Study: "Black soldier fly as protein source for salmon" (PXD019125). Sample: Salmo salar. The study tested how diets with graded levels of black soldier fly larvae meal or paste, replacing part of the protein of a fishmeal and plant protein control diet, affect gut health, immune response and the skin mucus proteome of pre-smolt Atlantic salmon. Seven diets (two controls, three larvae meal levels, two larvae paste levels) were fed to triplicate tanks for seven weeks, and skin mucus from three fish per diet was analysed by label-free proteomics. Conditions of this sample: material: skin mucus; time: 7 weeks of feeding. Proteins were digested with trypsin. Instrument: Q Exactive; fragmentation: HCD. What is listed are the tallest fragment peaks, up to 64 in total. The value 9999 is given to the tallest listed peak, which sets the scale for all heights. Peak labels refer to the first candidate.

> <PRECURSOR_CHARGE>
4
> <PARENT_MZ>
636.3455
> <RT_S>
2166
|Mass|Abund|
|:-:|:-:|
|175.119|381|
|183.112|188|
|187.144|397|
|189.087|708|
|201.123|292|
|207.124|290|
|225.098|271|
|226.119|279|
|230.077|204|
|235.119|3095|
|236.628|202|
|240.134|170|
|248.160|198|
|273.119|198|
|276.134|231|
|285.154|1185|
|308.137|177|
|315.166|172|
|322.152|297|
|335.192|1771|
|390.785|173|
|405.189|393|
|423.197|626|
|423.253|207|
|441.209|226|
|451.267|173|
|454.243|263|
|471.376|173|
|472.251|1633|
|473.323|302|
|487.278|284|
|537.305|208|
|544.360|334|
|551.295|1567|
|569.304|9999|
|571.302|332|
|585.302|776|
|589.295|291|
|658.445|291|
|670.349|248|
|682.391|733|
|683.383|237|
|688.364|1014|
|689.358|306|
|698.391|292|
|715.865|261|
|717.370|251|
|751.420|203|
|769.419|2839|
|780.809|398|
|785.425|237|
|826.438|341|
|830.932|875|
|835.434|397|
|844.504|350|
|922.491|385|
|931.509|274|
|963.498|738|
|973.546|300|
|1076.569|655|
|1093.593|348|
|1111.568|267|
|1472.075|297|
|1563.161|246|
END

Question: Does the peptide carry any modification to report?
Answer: No, none to report.

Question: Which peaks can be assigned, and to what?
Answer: 183.112 int LS-H2O; 189.087 b2+; 201.123 int LS; 207.124 int PH-CO; 225.098 int HS; 230.077 int DGG; 235.119 int PH; 236.628 y4++; 248.160 y2+; 273.119 int TGN; 276.134 int FGA; 285.154 y5++; 315.166 int GGLS; 322.152 int PHS; 335.192 y3+; 423.197 int PHST; 454.243 y4-H2O+; 472.251 y4+; 551.295 y5-H2O+; 569.304 y5+; 589.295 b6+; 670.349 b7-H2O+; 682.391 y6+; 688.364 b7+; 751.420 y7-H2O+; 769.419 y7+; 785.425 y24+++; 830.932 b18++; 835.434 b8+; 922.491 y9-NH3+; 963.498 b10+; 1076.569 b11+; 1111.568 y11+

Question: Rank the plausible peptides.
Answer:
1. TSTGNKVFGALKGAVDGGLSIPHSTK (very strong)